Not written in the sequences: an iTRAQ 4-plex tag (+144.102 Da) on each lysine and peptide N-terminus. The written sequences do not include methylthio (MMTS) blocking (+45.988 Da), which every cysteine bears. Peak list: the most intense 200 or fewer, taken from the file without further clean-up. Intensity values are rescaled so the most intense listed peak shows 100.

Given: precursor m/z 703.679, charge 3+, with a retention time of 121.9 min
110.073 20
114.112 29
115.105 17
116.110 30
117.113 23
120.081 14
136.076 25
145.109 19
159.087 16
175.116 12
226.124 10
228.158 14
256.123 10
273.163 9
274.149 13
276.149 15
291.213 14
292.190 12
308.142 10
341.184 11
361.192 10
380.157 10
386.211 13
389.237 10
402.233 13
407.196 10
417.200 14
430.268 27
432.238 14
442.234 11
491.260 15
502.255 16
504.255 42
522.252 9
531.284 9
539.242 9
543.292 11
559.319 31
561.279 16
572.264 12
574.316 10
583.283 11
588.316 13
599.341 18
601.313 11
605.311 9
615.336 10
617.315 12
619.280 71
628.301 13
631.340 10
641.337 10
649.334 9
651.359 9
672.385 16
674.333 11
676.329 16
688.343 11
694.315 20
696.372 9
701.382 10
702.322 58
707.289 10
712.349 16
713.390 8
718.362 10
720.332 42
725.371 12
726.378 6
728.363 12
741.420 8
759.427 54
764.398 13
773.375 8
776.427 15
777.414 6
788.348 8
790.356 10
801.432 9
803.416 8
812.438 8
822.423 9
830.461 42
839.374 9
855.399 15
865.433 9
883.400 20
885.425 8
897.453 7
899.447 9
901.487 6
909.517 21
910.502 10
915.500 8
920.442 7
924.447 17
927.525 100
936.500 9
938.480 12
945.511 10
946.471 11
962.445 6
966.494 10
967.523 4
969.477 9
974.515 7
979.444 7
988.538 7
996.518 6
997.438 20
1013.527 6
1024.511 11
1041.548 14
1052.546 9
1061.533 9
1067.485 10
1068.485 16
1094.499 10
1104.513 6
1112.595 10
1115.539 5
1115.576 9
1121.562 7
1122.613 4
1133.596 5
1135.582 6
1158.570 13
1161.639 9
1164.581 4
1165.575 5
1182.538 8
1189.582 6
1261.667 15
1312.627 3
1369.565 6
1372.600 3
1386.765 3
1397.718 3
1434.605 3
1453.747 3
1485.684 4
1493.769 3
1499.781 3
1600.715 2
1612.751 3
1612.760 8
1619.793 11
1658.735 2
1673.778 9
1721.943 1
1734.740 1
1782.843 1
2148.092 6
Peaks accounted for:
175.116,y1
430.268,y4
559.319,y5
759.427,y7
830.461,y8
927.525,y9
1041.548,y10
1112.595,y11
276.149,b1
389.237,b2
504.255,b3
619.280,b4
720.332,b5
883.400,b6
997.438,b7
1068.485,b8
1182.538,b9
741.420,y7-H2O
909.517,y9-H2O
910.502,y9-NH3
605.311,y12-NH3 2+
979.444,b7-H2O
855.399,a6
136.076,imm Y
145.109,tag ion
114.112,reporter
115.105,reporter
116.110,reporter
117.113,reporter
Likeliest peptide: MLDDTYNANPASLEAALR
Certainty: 0.99
Formula: C87[13C]3H145N24[15N]O31S; Matched intensity: 39%; Protein: UDP-N-acetylmuramoyl-tripeptide--D-alanyl-D-alanine ligase (murF, A0A2W1KUF7); Location: 328-345; Organism: Acidithiobacillus ferrooxidans; Precursor neutral mass: 2108.015 Da

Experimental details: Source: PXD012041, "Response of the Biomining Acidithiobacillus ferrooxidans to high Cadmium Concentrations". The origin of the sample is Acidithiobacillus ferrooxidans ATCC 53993. Conditions of this sample: strain: ATCC 53993; material: cells; itraq mix: control (114), adapted to 100 mM CdSO4 (115), 60 min shock in 75 mM CdSO4 (116). Digestion of the proteins employed trypsin. Note that the instrument was TripleTOF 5600.